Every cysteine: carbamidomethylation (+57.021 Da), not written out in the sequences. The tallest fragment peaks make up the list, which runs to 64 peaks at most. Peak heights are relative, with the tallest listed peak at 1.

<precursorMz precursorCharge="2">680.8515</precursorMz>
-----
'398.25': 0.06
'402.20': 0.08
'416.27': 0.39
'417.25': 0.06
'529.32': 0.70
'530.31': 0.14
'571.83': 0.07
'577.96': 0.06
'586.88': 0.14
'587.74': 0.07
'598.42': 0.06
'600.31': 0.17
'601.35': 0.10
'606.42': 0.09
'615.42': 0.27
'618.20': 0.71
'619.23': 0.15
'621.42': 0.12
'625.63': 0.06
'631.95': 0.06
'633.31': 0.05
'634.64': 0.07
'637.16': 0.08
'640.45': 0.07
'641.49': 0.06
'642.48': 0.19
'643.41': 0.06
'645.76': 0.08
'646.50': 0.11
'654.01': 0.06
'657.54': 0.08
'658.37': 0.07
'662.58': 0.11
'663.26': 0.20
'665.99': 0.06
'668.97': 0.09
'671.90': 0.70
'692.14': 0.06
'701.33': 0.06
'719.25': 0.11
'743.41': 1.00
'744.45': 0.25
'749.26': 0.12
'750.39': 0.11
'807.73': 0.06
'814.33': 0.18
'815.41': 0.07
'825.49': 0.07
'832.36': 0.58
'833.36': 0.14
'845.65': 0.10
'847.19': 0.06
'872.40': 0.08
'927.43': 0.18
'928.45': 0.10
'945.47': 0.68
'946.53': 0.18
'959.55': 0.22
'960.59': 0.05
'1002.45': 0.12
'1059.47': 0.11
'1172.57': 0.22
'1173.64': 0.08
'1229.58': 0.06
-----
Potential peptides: {"SEGQSETILGGLGL": "very high"}
Formula: C57H97N15O23
Mass error: +0.2 ppm
Intensity explained: 72%
Backbone bonds with an ion: 10 of 13
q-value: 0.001
Observed mass: 1359.688 Da
Identified fragments: 743.41: y8; 618.20: b6; 529.32: y6; 671.90: precursor-H2O++; 945.47: b9; 832.36: b8; 416.27: y5; 744.45: y8 13C; 1172.57: b12; 959.55: y10; 642.48: y7; 927.43: b9-H2O; 946.53: b9 13C; 814.33: b8-H2O; 600.31: b6-H2O; 619.23: b6 13C; 530.31: y6 13C; 833.36: b8 13C; 1002.45: b10; 719.25: b7; 1059.47: b11; 402.20: b4; 1173.64: b12 13C; 872.40: y9; 701.33: b7-H2O; 417.25: y5 13C; 398.25: y5-H2O; 1229.58: b13; 643.41: y7 13C; 960.59: y10 13C

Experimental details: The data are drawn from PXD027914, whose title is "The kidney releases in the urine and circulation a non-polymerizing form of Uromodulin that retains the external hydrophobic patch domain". Organism of origin: Homo sapiens. Sample conditions: method: Orbitrap Fusion Lumos, chymotrypsin digest, CID. The proteins underwent chymotrypsin digestion. Fragmentation method: CID. Low-resolution MS/MS; allow 0.5 m/z on fragment masses.